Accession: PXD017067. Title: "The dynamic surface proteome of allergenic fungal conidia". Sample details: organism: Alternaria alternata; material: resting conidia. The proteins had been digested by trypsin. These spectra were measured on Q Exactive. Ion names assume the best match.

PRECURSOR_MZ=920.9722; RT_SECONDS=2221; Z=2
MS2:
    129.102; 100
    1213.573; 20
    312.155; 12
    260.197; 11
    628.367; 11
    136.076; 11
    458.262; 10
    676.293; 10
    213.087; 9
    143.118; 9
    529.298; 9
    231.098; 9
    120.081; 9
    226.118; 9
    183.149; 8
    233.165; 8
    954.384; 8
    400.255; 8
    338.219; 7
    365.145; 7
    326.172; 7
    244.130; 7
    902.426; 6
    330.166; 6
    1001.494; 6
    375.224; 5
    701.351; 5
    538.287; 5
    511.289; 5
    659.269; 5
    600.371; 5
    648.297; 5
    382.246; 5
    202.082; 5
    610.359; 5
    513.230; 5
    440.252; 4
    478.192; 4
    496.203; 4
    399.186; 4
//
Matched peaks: y2 +KL at 260.197; y3 +D at 375.224; y4 +Y at 538.287; y5 +Y at 701.351; y7 +SN at 902.426; y8 +V at 1001.494; y10 +PD at 1213.573; b4 at 400.255; b5 +E at 529.298; b6 +V at 628.367; b4-H2O at 382.246; b5-H2O at 511.289; b6-H2O at 610.359; a2 at 143.118; a6 at 600.371; int VPD at 312.155; int EVP at 326.172; int TEV at 330.166; int SNY at 365.145; int PDVS at 399.186; int KTEV at 458.262; int PDVSN at 513.230; int PDVSNY at 676.293; imm(Y) at 136.076
Leading candidate: GIKTEVPDVSNYYDKL
Reliability: 99%
Modified residues: none
Chemical formula: C83H129N19O28
Calculated mass: 1839.9254 Da
Error: +2.4 ppm
Share of listed intensity explained: 48%